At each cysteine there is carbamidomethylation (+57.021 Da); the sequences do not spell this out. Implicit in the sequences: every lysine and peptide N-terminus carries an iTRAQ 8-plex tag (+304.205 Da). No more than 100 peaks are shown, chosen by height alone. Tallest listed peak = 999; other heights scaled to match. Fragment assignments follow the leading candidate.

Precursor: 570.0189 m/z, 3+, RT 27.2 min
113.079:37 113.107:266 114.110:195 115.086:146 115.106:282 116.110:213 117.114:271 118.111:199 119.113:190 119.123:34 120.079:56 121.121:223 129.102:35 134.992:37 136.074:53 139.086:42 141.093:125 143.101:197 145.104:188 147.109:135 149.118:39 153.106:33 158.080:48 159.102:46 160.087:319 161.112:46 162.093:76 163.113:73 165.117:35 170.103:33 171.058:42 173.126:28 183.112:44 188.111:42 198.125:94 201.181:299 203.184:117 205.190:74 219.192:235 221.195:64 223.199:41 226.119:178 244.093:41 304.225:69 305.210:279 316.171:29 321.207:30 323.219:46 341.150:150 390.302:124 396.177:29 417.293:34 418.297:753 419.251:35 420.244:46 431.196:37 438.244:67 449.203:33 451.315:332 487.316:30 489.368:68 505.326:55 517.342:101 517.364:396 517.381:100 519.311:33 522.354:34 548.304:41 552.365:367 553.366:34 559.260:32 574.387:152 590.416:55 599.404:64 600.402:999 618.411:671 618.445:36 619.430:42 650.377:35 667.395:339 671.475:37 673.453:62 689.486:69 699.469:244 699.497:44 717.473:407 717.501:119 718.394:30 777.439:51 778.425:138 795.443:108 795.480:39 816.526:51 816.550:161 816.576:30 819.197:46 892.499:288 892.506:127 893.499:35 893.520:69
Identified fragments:
600.402 → b(3)-H2O+
418.297 → b(1)+
618.411 → b(3)+
717.473 → b(4)+
517.364 → b(2)+
552.365 → y(2)+
667.395 → y(3)+
451.315 → y(1)+
115.106 → tag reporter
305.210 → cleaved tag
117.114 → tag reporter
113.107 → tag reporter
699.469 → b(4)-H2O+
121.121 → tag reporter
116.110 → tag reporter
118.111 → tag reporter
114.110 → tag reporter
119.113 → tag reporter
226.119 → internal PQ
816.550 → b(5)+
778.425 → y(4)-NH3+
892.506 → y(5)+
390.302 → a(1)+
795.443 → y(4)+
198.125 → internal PQ-CO
689.486 → a(4)+
489.368 → a(2)+
438.244 → y(5)-NH3++
590.416 → a(3)+
777.439 → y(4)-H2O+
244.093 → internal QD
650.377 → y(3)-NH3+
119.123 → tag reporter
553.366 → y(2)+ iso1
Possible identities:
1. IVTVVPQDTK: confident
Modifications: only the fixed ones; Elemental formula: C63[13C]14H134N18[15N]2O22; Calculated monoisotopic mass: 1707.0392 Da; Share of listed intensity explained: 62%; Backbone bonds with an ion: 9 of 9; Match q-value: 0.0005; Source protein: Elongator complex protein 1 (Elp1, Q7TT37); Species: Mus musculus

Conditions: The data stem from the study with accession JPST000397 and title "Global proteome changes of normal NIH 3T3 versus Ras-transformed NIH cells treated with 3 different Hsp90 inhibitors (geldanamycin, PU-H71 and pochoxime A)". Organism(s): Mus musculus. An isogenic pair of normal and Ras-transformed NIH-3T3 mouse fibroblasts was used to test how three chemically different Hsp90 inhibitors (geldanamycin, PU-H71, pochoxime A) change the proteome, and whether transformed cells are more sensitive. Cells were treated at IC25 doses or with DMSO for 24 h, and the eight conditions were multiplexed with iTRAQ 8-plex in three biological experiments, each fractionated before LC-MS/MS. Recorded for this sample: material: cultured fibroblast cells; time: 24 h treatment; medium: DMEM with 10% fetal bovine serum; mixed in run: normal NIH-3T3 and Ras-transformed NIH-3T3 cells treated with vehicle (DMSO), geldanamycin, PU-H71 or pochoxime A. Digestion: trypsin. Measurements were performed with TripleTOF 5600 as the instrument.